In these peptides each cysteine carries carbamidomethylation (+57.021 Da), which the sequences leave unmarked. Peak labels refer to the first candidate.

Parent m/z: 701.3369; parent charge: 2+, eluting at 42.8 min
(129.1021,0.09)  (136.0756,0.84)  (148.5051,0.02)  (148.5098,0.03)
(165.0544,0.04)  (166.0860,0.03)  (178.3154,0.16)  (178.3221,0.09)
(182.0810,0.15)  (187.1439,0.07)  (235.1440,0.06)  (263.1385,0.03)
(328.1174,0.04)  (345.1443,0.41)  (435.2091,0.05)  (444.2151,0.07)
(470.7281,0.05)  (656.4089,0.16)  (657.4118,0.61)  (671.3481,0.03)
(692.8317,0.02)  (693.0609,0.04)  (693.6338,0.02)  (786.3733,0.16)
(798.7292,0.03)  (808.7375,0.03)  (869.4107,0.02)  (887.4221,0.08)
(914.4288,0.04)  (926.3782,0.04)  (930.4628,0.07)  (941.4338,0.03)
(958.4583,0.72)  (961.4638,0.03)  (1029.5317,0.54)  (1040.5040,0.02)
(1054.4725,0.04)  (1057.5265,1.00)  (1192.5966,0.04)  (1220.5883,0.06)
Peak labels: y1 +Y at 182.0810, y2 +Y at 345.1443, y3 +V at 444.2151, b6 at 671.3481, b7 +D at 786.3733, b8 +T at 887.4221, b9 +A at 958.4583, b10 +V at 1057.5265, b11 +Y at 1220.5883, b8-H2O at 869.4107, b8-H2O 2+ at 435.2091, b9-NH3 at 941.4338, b9-H2O 2+ at 470.7281, b10-NH3 at 1040.5040, a9 at 930.4628, a10 at 1029.5317, a11 at 1192.5966, int(VY-CO) at 235.1440, int(VY) at 263.1385, immonium Y at 136.0756
Assignment: NSLRAEDTAVYY
Certainty: 0.99
Error: +1.5 ppm
Intensity explained: 73%
Bond coverage: 6 of 11
Termini: one end was not made by the enzyme

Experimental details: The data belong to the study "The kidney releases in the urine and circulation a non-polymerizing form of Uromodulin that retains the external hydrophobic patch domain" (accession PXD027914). Derived from Homo sapiens. Experimental condition: method: Orbitrap Fusion Lumos, chymotrypsin digest, EThcD. Digestion of the proteins employed chymotrypsin. Ion dissociation was performed by HCD.